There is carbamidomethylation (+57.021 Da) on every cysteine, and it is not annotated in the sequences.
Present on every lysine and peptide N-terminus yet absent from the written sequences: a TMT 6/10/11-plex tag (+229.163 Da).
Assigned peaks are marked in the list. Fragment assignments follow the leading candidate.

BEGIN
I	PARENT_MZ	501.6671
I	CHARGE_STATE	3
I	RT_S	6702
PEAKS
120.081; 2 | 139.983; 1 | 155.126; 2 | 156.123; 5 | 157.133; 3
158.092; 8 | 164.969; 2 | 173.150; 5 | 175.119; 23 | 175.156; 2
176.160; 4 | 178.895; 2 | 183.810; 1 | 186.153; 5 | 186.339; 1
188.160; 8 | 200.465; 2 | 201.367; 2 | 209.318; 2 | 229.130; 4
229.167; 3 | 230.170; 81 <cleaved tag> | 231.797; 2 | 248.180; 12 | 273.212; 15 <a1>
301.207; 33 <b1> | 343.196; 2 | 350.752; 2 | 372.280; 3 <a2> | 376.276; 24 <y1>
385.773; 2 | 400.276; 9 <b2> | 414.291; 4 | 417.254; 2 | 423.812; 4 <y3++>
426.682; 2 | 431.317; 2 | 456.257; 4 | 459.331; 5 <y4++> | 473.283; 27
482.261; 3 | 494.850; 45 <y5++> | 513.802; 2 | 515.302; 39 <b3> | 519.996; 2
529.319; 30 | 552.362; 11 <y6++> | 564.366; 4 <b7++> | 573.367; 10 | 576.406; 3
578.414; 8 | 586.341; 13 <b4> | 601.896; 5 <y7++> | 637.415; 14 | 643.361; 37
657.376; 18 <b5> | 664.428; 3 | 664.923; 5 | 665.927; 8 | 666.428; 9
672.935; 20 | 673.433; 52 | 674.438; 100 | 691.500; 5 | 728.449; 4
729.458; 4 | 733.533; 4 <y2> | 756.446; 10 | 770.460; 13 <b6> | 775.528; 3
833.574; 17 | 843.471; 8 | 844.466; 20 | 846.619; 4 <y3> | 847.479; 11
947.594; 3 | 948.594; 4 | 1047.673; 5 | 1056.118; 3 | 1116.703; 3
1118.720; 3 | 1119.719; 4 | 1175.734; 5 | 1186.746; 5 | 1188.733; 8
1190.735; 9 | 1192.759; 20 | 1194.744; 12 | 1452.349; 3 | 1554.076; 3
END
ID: AVDAALKK
Chance of being right: 0.99
Modified residues: only the fixed ones
Formula: C60[13C]12H126N13[15N]3O17
Intensity explained: 35%
Source protein: Kininogen-1 (KNG1, P01042)
Neutral mass: 1501.979 Da
Order not shown by the fragments: none
Another precursor seems to contribute: ALDNLAR (2+), giving y1 175.119, b2 414.291, y4 473.283, b3 529.319, b4 643.361, b5 756.446

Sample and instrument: Sample organism: Homo sapiens. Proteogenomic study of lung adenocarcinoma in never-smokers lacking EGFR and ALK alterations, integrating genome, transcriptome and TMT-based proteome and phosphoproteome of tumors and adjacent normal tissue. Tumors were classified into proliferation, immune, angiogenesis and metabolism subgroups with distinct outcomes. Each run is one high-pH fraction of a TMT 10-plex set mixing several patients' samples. The sample: material: lung tissue; clinical group: never-smoker lung adenocarcinoma without EGFR or ALK alteration; extract: tryptic peptides, high-pH reversed-phase fraction, global proteome; fraction: 16. The proteins were cleaved with trypsin. Acquired on Q Exactive with HCD.